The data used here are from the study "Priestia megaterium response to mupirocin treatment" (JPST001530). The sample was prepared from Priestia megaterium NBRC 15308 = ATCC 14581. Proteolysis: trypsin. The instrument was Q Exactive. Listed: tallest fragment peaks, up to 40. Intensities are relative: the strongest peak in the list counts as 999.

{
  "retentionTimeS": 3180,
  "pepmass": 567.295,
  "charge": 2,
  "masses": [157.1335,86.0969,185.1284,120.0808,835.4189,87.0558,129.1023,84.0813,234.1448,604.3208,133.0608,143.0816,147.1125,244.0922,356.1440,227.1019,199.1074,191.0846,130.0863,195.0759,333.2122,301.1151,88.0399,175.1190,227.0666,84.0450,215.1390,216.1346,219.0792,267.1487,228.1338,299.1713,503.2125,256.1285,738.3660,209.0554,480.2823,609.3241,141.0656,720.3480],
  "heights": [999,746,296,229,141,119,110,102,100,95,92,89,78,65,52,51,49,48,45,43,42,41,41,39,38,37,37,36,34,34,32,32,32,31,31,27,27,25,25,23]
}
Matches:
- AINPEEFVSK (99%)
Calculated mass: 1132.5764 Da; Matched intensity: 81%; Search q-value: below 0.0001; Protein match: Dihydroorotase (pyrC, A0A0B6AN95); Residues: 385-394; Taxon: Priestia megaterium; Order taken from the database: A1-I2
Assignments: a2 = 157.13, immonium L/I = 86.10, b2 = 185.13, immonium F = 120.08, y7 = 835.42, immonium N = 87.06, y1-H2O = 129.10, immonium K-NH3 = 84.08, y2 = 234.14, y1 = 147.11, internal PEE = 356.14, internal PE = 227.10, internal PE-CO = 199.11, y1-NH3 = 130.09, y3 = 333.21, immonium E-H2O = 84.05, y2-H2O = 216.13, internal IN = 228.13, b3 = 299.17, internal PEEF = 503.21, y6 = 738.37, y4 = 480.28, y5 = 609.32